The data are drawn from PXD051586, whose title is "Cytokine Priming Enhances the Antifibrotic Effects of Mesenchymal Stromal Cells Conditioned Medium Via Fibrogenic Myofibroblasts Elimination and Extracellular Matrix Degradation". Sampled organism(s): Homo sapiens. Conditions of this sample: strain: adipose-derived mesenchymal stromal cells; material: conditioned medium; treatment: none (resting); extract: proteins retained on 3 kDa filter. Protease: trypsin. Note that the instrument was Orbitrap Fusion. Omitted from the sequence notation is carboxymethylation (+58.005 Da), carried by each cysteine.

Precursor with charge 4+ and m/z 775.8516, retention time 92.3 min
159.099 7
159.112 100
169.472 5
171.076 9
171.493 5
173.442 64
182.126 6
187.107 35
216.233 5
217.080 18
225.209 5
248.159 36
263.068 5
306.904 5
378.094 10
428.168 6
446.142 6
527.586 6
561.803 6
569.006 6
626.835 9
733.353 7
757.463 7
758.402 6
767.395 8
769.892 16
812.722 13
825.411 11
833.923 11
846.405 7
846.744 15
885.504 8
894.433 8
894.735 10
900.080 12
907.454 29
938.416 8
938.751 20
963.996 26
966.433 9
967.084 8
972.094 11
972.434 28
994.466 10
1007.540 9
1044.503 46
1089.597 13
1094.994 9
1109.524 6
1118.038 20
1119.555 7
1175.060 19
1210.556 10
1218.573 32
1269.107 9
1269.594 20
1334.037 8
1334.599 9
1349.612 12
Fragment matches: 159.112 is a2; 1044.503 is y17 2+; 248.159 is y2; 187.107 is b2; 1218.573 is y20 2+; 907.454 is y15 2+; 972.434 is y24 3+ iso1; 963.996 is y16 2+; 1118.038 is y18 2+; 938.751 is y23 3+ iso1; 1175.060 is y19 2+; 217.080 is int TD; 769.892 is y13 2+; 846.744 is y21 3+ iso1; 812.722 is y20 3+; 900.080 is y22 3+; 1349.612 is y22 2+; 833.923 is y14 2+; 825.411 is y14-NH3 2+; 972.094 is y24 3+; 378.094 is int TDC; 1269.107 is y21 2+; 1007.540 is y8; 938.416 is y23 3+; 846.405 is y21 3+; 1109.524 is y18-NH3 2+; 263.068 is int CT
What it could be: {"SVTDCTSNFCLFQSNSKDLLFRDDTK": "99%"}
Mods: only the fixed ones; Precursor error: -0.9 ppm; Source protein: Serotransferrin (TF, Q29443); Protein positions: 637-662; Species: Bos taurus; Neutral mass: 3099.377 Da